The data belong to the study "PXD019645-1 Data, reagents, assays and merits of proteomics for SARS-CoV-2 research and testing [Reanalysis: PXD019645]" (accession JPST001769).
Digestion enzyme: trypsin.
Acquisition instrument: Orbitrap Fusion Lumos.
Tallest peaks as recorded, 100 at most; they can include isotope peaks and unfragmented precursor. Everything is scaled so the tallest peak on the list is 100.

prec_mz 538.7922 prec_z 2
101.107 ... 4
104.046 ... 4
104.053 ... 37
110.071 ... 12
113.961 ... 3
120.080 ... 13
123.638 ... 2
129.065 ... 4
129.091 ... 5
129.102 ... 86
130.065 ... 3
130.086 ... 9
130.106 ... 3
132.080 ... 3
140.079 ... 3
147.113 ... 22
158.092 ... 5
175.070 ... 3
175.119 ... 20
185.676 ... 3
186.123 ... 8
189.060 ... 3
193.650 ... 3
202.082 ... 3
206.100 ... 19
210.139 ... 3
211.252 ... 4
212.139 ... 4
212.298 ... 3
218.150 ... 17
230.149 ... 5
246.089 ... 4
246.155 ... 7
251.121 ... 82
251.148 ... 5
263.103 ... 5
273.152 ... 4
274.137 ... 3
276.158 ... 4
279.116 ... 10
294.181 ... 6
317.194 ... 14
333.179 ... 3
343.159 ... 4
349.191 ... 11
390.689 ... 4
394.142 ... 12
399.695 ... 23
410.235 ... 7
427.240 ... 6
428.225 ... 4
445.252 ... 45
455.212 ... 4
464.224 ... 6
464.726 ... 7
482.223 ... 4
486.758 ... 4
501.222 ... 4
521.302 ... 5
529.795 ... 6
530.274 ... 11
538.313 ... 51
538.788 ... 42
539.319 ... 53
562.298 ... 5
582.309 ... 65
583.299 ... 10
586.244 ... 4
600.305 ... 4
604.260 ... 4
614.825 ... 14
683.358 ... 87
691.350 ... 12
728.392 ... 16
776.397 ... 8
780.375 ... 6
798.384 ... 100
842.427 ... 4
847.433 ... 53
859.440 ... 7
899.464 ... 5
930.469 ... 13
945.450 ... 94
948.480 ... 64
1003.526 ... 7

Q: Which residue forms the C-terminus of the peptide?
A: Lysine [K].

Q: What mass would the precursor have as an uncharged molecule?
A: 1075.570 Da, the result of (m/z minus 1.00728) times 2.

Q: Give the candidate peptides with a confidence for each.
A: KTGVENVMAK
ID confidence: firm, 99%

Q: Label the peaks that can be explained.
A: y1-18 = 129.10; y9 = 948.48; y8 = 847.43; precursor^2+ = 538.79; imm(M) = 104.05; y1 = 147.11; y2 = 218.15; b7 = 728.39; b9 = 930.47; y6 = 691.35; precursor-17^2+ = 530.27; y3 = 349.19; y1-17 = 130.09; b8 = 859.44; y5 = 562.30; b2 = 230.15; a1 = 101.11; VEN internal = 343.16; b2-18 = 212.14; y1-18 isotope = 130.11

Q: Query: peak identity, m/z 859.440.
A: m/z 859.440 is due to b8, that is, the first 8 residues (KTGVENVM), charge 1+.

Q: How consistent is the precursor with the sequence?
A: m/z (calc) = 538.7921; error = +0.2 ppm.